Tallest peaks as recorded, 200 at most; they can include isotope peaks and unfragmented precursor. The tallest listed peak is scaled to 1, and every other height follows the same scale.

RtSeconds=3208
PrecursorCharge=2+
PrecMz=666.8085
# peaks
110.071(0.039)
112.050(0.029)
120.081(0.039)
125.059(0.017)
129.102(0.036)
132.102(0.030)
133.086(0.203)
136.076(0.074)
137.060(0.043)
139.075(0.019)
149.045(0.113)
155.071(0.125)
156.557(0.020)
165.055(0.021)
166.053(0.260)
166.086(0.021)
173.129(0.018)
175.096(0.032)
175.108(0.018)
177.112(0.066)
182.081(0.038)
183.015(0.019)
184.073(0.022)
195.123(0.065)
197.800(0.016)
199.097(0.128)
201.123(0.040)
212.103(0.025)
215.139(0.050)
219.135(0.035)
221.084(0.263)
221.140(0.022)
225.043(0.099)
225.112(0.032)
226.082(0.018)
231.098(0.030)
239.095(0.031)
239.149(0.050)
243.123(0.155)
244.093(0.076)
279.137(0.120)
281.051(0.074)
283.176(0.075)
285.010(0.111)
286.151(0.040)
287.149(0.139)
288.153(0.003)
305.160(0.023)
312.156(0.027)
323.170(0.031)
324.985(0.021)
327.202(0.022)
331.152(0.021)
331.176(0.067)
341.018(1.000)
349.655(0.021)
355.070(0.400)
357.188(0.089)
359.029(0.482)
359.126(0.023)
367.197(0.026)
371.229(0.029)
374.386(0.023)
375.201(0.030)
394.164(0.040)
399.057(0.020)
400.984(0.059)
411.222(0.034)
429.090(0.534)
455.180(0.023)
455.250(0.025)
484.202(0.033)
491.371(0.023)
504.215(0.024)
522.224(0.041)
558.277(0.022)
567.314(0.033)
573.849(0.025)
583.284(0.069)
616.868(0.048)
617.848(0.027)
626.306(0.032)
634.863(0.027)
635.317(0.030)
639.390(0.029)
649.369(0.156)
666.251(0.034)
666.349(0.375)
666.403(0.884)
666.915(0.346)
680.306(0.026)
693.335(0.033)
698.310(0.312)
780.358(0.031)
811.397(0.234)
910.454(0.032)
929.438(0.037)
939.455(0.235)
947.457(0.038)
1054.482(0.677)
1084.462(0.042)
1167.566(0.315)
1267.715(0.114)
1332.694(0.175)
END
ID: REAPEDIQDLM[Oxidation]
Probability correct: 0.99
Modified residues: oxidation on M11
Elemental formula: C54H89N15O22S
Explained intensity: 24%
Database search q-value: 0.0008
Protein: GTPase IMAP family member 4 (GIMAP4, Q9NUV9)
Protein positions: 169-179
Taxon: Homo sapiens
Marked peaks: 166.053 is y1; 215.139 is y2-CH4SO; 279.137 is y2; 286.151 is b2; 357.188 is b3; 394.164 is y3; 504.215 is y4-H2O; 522.224 is y4; 583.284 is b5; 680.306 is b6-H2O; 698.310 is b6; 811.397 is b7; 939.455 is b8; 1054.482 is b9; 1167.566 is b10

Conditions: The sample was sourced from Homo sapiens. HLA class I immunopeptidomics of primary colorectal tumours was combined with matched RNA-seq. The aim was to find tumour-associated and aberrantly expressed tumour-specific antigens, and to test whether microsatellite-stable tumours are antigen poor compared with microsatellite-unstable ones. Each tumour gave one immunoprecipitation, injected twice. Conditions of this sample: material: primary tumor tissue (colon); clinical group: colorectal adenocarcinoma; extract: HLA class I peptides (W6/32 immunoprecipitation). Digestion: none; peptides measured without protease treatment. Analysis was carried out on Orbitrap Ascend.